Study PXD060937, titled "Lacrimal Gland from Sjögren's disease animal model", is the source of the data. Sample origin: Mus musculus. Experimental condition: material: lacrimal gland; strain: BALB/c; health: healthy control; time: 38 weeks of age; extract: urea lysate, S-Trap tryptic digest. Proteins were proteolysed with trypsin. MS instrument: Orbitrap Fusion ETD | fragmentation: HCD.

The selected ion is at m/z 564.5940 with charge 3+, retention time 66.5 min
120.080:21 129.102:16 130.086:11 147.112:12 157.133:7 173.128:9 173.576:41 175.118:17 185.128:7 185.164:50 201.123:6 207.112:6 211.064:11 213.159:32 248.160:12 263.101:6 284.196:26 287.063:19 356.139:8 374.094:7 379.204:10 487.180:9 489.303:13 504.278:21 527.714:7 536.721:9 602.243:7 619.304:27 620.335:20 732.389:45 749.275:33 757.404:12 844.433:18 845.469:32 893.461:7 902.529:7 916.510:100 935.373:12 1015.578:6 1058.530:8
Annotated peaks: [(120.080, "imm(F)"), (129.102, "y1-H2O"), (130.086, "y1-NH3"), (147.112, "y1"), (248.160, "y2"), (287.063, "b2"), (356.139, "internal-SHM"), (374.094, "b3"), (379.204, "y6++"), (487.180, "b4"), (489.303, "y4"), (527.714, "b9-H2O++"), (536.721, "b9++"), (602.243, "b10++"), (749.275, "b6"), (757.404, "y6"), (844.433, "y7"), (935.373, "b8"), (1058.530, "y9")]
Peptide matches:
1) HC[+45.9877]SLFDVSHMLQTK | 99%
Chemical formula: C72H114N20O21S3 | Theoretical neutral mass: 1690.7630 Da | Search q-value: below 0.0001 | Species: Mus musculus | Observed mass: 1690.760 Da